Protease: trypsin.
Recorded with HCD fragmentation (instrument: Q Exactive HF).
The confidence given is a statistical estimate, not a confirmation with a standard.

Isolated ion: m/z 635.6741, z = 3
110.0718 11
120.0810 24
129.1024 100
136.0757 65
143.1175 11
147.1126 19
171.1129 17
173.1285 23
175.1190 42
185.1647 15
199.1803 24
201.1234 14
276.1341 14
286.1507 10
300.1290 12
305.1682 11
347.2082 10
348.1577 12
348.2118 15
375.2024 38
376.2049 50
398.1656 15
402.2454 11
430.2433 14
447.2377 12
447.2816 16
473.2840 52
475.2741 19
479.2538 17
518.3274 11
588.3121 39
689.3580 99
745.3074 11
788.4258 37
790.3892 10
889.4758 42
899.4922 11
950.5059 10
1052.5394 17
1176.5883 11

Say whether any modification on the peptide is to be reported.
No, there is none to report.

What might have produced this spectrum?
LLKPGNETYTVTDAVQR [0.99]

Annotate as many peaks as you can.
mz,ion
175.1190,y(1) +R
402.2454,y(3) +VQ
473.2840,y(4) +A
588.3121,y(5) +D
689.3580,y(6) +T
788.4258,y(7) +V
889.4758,y(8) +T
1052.5394,y(9) +Y
286.1507,y(2)-NH3
199.1803,a(2)
143.1175,int. AV-CO
171.1129,int. AV
173.1285,int. TV-CO
201.1234,int. TV
398.1656,int. PGNE
136.0757,imm(Y)

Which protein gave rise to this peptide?
NEDD8-activating enzyme E1 catalytic subunit (GEV33_011887, A0A8J6L7P1), residues 607 to 623.

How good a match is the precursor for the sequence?
Referenced to the computed m/z of 635.6741, the error is +0.1 ppm.

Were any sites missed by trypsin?
Zero.

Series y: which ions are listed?
y1, y3, y4, y5, y6, y7, y8 and y9.